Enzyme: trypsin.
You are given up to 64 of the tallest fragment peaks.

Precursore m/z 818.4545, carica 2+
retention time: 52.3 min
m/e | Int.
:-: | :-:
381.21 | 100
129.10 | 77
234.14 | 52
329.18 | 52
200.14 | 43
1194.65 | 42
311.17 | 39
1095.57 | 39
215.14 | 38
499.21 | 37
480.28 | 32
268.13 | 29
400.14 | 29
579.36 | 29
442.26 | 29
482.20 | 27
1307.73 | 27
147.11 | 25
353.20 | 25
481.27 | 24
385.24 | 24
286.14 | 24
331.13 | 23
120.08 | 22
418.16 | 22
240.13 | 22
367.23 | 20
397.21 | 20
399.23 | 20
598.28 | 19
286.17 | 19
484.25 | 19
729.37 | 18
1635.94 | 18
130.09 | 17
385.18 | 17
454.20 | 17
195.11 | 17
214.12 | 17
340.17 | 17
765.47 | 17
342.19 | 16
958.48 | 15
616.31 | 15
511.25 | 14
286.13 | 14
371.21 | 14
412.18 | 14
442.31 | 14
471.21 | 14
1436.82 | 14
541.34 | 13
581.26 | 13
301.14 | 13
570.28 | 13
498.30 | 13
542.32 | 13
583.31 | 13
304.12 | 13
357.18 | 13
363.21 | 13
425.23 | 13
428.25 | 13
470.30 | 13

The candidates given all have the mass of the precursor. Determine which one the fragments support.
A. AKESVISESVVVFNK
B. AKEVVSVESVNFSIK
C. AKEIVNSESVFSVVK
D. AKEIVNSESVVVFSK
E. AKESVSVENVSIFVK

Select D (AKEIVNSESVVVFSK).

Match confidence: 99%
Peak identities:
381.21: y3
129.10: y1-H2O
234.14: y2
329.18: b3
200.14: b2
1194.65: y11
311.17: b3-H2O
1095.57: y10
480.28: y4
579.36: y5
1307.73: y12
120.08: F immonium
418.16: int(NSES)
958.48: b9
541.34: b5
363.21: y3-H2O
470.30: int(KEIV)